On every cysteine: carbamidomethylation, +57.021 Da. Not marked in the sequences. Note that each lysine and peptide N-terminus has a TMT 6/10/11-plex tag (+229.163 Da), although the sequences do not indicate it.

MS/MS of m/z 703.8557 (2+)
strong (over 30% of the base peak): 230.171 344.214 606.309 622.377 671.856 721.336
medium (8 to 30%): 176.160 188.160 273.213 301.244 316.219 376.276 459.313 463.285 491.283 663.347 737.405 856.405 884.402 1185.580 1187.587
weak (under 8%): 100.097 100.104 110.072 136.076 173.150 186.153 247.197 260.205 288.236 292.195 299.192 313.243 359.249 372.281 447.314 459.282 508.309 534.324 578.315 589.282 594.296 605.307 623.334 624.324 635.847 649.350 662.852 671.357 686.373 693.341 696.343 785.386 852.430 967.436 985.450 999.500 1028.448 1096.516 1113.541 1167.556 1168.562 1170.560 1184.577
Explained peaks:
136.076 imm. Y
230.171 intact tag
316.219 a1
344.214 b1
359.249 y1-NH3
376.276 y1
459.313 y2-CH4SO
463.285 a2
491.283 b2
578.315 a3
589.282 b3-NH3
606.309 b3
622.377 y3-CH4SO
671.856 precursor-CH4SO++
686.373 y3
693.341 a4
721.336 b4
737.405 y4-CH4SO
852.430 y5-CH4SO
856.405 a5
884.402 b5
967.436 b6-CH4SO
999.500 y6-CH4SO
Candidate sequences:
* NFDDYM(ox)K: 99%
Mods: oxidation on M6 | Monoisotopic mass: 1405.6953 Da | Mass error: +1.1 ppm | Measured neutral mass: 1405.697 Da

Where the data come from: The sample was sourced from Mus musculus. Sample conditions: strain: C57BL/6 background; material: tibialis anterior muscle; health: mixed: healthy and Duchenne muscular dystrophy models; time: 16 weeks of age; multiplexed genotypes: wild type, mdx, mdx52 (3 mice each); fraction: IEF fraction 34. Cleaved with trypsin. These are HCD spectra acquired on Q Exactive.